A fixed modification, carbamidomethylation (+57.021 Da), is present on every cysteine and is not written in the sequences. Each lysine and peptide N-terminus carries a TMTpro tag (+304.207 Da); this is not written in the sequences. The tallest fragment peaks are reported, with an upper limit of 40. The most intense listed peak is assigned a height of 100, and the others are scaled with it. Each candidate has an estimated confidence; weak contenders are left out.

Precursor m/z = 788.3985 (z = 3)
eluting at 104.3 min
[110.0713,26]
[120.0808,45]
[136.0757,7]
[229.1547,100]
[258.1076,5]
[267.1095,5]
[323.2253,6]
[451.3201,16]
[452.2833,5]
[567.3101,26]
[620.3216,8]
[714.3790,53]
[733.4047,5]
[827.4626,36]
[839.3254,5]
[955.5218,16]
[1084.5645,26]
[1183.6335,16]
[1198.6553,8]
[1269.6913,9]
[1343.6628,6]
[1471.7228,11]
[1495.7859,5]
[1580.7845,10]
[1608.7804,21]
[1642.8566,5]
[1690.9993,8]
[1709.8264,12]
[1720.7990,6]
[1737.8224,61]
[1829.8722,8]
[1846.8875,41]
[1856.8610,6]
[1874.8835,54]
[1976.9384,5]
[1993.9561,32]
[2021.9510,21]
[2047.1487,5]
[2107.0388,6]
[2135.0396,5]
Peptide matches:
#1 FDFLQEVCQHEHFIPL - almost certain
Formula: C104[13C]7H160N24[15N]2O29S
Theoretical neutral mass: 2362.1741 Da
Share of listed intensity explained: 86%
Backbone bonds with an ion: 14 of 15
Source protein: Dedicator of cytokinesis 10 (Dock10, A0ABK0KZN9)
Fragment annotation:
m/z 229.1547: y2
m/z 452.2833: b1
m/z 567.3101: b2
m/z 714.3790: b3
m/z 827.4626: b4
m/z 955.5218: b5
m/z 1084.5645: b6
m/z 1183.6335: b7
m/z 1343.6628: b8
m/z 1471.7228: b9
m/z 1608.7804: b10
m/z 1737.8224: b11
m/z 1874.8835: b12
m/z 2021.9510: b13
m/z 2135.0396: b14
m/z 1720.7990: b11-NH3
m/z 1856.8610: b12-H2O
m/z 1580.7845: a10
m/z 1709.8264: a11
m/z 1846.8875: a12
m/z 1993.9561: a13
m/z 2107.0388: a14
m/z 258.1076: QE internal
m/z 267.1095: HE internal
m/z 110.0713: H immonium
m/z 120.0808: F immonium

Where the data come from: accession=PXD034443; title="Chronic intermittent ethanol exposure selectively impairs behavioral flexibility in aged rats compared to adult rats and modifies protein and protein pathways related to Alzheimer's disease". The specimen is from Rattus norvegicus. The sample: material: hippocampus; time: young adult (8 weeks old at start); tmt mix: ethanol gavage and water gavage rats; fraction: 4. Digest: trypsin. The mass spectrometer was Q Exactive HF.